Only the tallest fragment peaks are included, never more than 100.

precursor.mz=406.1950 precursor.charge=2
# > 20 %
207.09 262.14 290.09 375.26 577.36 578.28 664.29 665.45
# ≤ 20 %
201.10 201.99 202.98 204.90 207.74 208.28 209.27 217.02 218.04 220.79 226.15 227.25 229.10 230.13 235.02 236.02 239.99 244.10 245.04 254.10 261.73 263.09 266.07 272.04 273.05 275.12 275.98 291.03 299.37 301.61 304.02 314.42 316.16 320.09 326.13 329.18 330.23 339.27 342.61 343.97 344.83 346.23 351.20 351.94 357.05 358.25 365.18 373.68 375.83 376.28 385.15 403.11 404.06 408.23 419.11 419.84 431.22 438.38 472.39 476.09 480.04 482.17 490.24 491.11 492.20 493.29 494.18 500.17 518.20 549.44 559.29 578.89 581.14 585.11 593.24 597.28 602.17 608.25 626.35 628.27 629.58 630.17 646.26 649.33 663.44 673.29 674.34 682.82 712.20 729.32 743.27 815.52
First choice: FSSDLDK (confidence 99%)
Modifications: none | Molecular formula: C35H54N8O14 | Calculated monoisotopic mass: 810.3759 Da | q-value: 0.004 | Organism: Arabidopsis thaliana | Termini: one end was not made by the enzyme
Ions assigned: y6 664.29 | y2 262.14 | a2 207.09 | y5 577.36 | y6 M+1 665.45 | y3 375.26 | y5 M+1 578.28 | y2-H2O 244.10 | y4 490.24 | y6-H2O 646.26 | y3-NH3 358.25 | y4 M+1 491.11 | y5-H2O 559.29

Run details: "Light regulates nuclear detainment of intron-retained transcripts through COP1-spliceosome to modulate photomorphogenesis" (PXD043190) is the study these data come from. Derived from Arabidopsis thaliana. Experimental condition: genotype: DCS5 overexpression (YFP tag); treatment: immunoprecipitation bait DCS5 (YFP tag). Cleaved with trypsin. MS2 spectra: HCD, acquired on Orbitrap Fusion. Fragments were measured at unit resolution, so match them within 0.5 m/z.